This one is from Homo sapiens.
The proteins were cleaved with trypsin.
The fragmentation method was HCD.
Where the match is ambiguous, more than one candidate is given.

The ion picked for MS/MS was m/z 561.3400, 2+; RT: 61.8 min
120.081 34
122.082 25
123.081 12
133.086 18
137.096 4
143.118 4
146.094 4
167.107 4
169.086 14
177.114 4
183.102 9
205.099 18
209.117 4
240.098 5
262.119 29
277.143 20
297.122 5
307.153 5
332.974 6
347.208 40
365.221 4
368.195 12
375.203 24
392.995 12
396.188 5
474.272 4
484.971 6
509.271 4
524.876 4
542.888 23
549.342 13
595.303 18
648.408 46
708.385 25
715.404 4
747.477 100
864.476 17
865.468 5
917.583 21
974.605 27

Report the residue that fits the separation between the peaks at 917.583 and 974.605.
Spacing 57.022 -> glycine (G), residue mass 57.021.

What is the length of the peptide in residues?
Its length is 11 residues.

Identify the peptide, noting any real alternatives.
1) FGGIVVLAFAK - 0.99

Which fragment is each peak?
y7 747.48, y6 648.41, y3-H2O 347.21, immonium F 120.08, b3 262.12, y10 974.61, b4 375.20, y9 917.58, b2 205.10, y5 549.34, y3 365.22, b5 474.27

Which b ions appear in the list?
b2, b3, b4 and b5.